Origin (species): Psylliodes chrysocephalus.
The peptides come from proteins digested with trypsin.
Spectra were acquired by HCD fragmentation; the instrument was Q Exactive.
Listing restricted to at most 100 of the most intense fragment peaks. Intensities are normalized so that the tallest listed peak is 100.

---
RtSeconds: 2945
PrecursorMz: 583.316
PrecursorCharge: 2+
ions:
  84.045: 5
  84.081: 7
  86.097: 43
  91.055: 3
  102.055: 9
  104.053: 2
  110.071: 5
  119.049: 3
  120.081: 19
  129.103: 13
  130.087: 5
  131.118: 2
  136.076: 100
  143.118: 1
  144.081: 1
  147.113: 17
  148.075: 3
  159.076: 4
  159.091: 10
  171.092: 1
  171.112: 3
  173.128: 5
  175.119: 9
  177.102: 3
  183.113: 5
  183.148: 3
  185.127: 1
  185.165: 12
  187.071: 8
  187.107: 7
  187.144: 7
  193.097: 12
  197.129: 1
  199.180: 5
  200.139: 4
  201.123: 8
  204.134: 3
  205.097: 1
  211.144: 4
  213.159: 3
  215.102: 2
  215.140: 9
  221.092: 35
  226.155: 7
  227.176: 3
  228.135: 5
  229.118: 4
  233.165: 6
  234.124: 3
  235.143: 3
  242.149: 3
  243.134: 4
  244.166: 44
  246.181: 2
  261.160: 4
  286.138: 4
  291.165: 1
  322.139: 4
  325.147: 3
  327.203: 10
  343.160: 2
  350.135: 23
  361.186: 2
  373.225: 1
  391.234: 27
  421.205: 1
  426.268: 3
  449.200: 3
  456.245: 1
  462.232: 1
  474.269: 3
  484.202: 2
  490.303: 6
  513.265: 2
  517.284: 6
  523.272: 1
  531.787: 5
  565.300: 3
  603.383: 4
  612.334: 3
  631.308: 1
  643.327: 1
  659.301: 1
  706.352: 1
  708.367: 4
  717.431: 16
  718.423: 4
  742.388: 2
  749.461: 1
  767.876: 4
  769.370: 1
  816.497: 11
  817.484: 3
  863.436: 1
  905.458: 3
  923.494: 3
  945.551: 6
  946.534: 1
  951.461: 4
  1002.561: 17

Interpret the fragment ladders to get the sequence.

Precursor neutral mass is 1164.617 Da (m/z 583.316, charge state 2+).

From a start of water plus a proton (19.018), the y ions read from the C-terminal end:
y1 147.113: +128.095 = K
y2 244.166: +97.053 = P
y3 391.234: +147.068 = F
y4 490.303: +99.069 = V
y5 603.383: +113.080 = L/I
y6 717.431: +114.048 = N
y7 816.497: +99.066 = V
y ion 1002.561: +186.064 = a gap that may be W, or A + D, or E + G (this step gives no order)
Intact peptide (MH+) less the final y ion: 163.06 = Y

b ladder, starting at 1.007 for a proton, read from the N-terminus:
b2 221.092: +220.085 = a gap that may be G + Y (this step gives no order)
b3 350.135: +129.043 = E
b4 449.200: +99.065 = V

Given the precursor mass, the b ion at 221.092 and the y ion at 1002.561 break bonds that are 57.02 apart: G

The peptide comes out as YGEVNLVFPK, calculated mass 1164.618 Da. The masses do not tell L from I, so that choice is not read from the ladders.

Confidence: 0.99
Fragment matches:
136.076: imm(Y)
244.166: y2
86.097: imm(L/I)
221.092: b2
391.234: y3
350.135: b3
120.081: imm(F)
1002.561: y9
147.113: y1
717.431: y6
129.103: y1-H2O
185.165: int LV-CO
193.097: a2
816.497: y7
327.203: int VNL
102.055: imm(E)
201.123: int EV-CO
187.071: int GE
84.081: imm(K-NH3)
226.155: y2-H2O
490.303: y4
130.087: y1-NH3
84.045: imm(E-H2O)
228.135: int NL
200.139: int NL-CO
159.076: int GE-CO
229.118: int EV
603.383: y5
286.138: int GEV
322.139: a3
426.268: int VNLV
449.200: b4
474.269: int NLVF
213.159: int LV
343.160: int EVN
456.245: int EVNL
421.205: a4
373.225: y3-H2O
659.301: b6-NH3